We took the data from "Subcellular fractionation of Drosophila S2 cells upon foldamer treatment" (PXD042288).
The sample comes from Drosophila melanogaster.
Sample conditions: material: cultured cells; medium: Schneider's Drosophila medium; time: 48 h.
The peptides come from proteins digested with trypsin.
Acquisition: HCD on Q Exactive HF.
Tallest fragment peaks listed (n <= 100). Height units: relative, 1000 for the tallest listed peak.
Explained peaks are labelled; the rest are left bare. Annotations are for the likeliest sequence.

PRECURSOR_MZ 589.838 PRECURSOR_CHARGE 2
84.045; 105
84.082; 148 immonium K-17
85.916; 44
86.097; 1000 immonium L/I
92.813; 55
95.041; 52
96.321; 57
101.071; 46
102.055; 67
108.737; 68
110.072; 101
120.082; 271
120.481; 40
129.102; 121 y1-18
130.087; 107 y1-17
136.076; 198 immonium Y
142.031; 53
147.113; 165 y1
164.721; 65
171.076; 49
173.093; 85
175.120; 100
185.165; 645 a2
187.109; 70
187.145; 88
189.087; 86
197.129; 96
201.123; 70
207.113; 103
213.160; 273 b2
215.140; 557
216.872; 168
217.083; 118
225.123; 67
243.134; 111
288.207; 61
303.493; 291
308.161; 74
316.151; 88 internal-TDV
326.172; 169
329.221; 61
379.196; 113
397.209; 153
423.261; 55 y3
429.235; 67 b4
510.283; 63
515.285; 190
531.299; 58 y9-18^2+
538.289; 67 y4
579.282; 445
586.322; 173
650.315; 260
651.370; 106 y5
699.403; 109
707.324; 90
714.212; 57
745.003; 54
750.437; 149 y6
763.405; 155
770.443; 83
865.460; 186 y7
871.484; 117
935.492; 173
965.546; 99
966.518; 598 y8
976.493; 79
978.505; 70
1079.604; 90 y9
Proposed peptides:
- VLTDVLN[Deamidated]YLK - very strong, 99%
Molecular formula: C55H91N11O17
Theoretical neutral mass: 1177.6594 Da
Intensity explained: 41%
Bond coverage: 8 of 9
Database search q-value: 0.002
Protein match: GH01576p (msk, Q86NK4)
Organism: Drosophila melanogaster
Order not fixed by the main ion series: Y8-L9